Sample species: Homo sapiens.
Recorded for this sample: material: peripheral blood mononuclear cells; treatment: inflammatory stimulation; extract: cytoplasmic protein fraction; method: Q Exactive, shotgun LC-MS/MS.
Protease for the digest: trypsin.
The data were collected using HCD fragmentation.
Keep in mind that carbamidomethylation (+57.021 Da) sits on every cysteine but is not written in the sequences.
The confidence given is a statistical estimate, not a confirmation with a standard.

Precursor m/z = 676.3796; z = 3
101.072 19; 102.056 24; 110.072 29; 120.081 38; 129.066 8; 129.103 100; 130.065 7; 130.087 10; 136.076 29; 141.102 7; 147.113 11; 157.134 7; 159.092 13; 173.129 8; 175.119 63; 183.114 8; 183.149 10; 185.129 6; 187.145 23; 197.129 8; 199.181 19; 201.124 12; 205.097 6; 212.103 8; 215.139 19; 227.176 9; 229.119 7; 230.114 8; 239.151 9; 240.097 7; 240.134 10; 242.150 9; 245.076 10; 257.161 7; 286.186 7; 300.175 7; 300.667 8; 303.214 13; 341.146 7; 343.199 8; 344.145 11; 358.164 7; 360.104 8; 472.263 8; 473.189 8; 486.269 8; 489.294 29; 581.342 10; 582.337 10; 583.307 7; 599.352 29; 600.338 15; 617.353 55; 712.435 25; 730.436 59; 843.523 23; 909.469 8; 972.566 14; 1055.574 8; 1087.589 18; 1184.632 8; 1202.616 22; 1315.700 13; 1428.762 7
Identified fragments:
  175.119 y1
  303.214 y2
  489.294 y3
  617.353 y4
  730.436 y5
  843.523 y6
  972.566 y7
  1087.589 y8
  1202.616 y9
  1315.700 y10
  257.161 b2
  486.269 b4
  599.352 b5
  712.435 b6
  1055.574 b9
  286.186 y2-NH3
  472.263 y3-NH3
  300.667 y4-NH3^2+
  239.151 b2-H2O
  240.134 b2-NH3
  581.342 b5-H2O
  187.145 int. TI-CO
  197.129 int. TI-H2O
  199.181 int. II-CO
  201.124 int. LD-CO
  212.103 int. QT-H2O
  215.139 int. TI
  227.176 int. II
  229.119 int. LD
  230.114 int. QT
  242.150 int. IQ
  245.076 int. DE
  343.199 int. QTI
  344.145 int. LDD
  358.164 int. DEL
  360.104 int. DDE
  473.189 int. LDDE
  101.072 Q immonium
  102.056 E immonium
  159.092 W immonium
Ranked matches:
1) KQQTIILDDELIQWKR (prob. 99%)
Mods: none | Theoretical neutral mass: 2026.1211 Da | Precursor mass error: -2.0 ppm | Matched intensity: 65%